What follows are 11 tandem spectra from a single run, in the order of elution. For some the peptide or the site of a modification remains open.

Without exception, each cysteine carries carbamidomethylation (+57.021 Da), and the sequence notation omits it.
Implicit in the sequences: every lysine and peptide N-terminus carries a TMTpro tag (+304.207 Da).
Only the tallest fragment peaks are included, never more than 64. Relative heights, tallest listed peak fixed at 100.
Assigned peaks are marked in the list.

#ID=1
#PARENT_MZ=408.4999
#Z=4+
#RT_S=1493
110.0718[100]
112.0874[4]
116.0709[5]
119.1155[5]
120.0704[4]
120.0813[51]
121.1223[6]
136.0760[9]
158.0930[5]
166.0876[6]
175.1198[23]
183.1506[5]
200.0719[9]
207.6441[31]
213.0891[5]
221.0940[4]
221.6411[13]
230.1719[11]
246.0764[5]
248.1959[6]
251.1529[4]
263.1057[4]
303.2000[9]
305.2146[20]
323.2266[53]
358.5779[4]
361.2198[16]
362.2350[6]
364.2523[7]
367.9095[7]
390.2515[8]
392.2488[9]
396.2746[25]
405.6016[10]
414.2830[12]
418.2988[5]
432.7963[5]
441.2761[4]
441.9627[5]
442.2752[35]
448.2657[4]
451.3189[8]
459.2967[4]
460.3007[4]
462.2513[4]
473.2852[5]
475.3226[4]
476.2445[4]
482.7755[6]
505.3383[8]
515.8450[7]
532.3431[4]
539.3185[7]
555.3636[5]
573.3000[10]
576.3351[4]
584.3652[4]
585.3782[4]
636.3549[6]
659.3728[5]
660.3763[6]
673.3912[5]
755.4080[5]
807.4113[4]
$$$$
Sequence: unknown

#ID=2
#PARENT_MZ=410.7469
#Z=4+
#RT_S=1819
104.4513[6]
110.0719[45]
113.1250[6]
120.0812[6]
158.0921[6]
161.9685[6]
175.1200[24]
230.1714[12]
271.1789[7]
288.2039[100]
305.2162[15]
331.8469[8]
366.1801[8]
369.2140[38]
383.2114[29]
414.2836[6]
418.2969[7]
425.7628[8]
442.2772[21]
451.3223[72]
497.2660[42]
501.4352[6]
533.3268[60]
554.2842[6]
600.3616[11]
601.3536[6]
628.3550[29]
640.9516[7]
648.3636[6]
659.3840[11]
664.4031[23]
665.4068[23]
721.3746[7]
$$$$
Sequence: no peptide assigned

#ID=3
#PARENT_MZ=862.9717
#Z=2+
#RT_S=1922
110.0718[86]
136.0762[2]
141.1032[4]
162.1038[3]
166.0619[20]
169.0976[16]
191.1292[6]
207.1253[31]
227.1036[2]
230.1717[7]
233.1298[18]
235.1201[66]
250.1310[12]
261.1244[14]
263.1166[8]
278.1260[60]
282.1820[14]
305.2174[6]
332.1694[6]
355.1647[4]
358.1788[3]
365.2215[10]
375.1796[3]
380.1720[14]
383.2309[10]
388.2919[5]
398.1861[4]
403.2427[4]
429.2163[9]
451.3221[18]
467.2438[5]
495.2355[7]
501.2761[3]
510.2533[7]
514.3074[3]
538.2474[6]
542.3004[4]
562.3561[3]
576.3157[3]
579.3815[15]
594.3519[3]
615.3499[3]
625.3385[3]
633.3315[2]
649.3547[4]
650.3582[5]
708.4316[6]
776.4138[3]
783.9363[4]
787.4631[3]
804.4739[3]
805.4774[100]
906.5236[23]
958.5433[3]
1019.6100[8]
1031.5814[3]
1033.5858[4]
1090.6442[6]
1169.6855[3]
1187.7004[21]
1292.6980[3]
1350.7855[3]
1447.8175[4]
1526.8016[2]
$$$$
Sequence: unknown

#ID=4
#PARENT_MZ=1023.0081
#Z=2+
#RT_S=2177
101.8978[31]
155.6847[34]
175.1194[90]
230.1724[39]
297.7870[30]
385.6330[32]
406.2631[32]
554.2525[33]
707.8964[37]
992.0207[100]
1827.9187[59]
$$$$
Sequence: unassigned

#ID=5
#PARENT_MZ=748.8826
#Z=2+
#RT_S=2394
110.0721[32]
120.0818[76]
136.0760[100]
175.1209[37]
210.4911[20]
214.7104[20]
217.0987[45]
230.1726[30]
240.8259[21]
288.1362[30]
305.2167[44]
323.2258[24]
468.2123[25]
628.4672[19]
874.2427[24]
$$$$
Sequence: not identified

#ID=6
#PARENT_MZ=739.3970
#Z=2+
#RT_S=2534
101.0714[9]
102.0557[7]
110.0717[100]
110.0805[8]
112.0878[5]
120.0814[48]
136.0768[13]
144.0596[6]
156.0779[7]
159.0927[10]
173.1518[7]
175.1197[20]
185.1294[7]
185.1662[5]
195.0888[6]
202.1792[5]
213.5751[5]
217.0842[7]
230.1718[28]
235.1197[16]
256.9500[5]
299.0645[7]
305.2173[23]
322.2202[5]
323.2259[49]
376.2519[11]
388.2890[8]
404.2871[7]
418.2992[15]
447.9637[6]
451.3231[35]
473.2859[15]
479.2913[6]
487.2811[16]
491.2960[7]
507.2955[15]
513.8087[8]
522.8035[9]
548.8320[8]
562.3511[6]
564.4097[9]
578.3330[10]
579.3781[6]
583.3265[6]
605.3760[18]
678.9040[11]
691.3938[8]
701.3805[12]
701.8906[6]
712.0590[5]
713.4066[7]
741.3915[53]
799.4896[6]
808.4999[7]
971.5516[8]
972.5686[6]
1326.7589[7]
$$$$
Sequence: unknown

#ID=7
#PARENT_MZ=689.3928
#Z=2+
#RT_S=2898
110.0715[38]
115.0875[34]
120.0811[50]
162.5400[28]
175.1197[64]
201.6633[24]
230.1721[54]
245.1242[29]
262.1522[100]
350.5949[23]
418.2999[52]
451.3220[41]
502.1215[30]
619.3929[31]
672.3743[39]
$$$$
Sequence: none found

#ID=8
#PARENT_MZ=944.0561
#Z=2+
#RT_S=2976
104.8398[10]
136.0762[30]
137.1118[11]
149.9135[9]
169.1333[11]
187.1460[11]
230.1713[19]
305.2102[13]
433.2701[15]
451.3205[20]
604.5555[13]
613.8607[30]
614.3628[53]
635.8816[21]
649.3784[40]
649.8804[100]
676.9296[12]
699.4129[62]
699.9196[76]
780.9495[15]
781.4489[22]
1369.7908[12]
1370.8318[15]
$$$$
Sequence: none found

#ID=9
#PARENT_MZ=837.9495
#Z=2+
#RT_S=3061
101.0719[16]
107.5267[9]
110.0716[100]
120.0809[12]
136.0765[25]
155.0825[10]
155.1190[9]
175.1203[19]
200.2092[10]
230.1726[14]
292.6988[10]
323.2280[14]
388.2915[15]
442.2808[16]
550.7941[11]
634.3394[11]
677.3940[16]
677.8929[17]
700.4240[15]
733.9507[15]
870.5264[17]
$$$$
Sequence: no confident match

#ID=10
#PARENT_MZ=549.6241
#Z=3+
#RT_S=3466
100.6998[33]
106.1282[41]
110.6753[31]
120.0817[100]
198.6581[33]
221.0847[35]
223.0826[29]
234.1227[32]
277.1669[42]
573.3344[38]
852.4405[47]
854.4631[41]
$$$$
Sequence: not identified

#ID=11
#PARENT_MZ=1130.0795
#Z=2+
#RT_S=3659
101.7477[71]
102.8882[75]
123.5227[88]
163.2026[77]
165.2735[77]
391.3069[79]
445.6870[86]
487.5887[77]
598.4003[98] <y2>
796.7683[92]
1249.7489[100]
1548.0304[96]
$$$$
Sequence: MSTRFESSGQDMFK
P(correct): 0.60
Runners-up: nothing close

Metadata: Species: Mus musculus. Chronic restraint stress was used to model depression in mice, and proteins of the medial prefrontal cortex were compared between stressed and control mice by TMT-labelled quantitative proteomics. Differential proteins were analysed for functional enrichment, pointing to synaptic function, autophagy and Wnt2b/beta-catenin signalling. Experimental condition: material: medial prefrontal cortex. Peptides were generated by digestion with trypsin. Instrument: Orbitrap Fusion Lumos.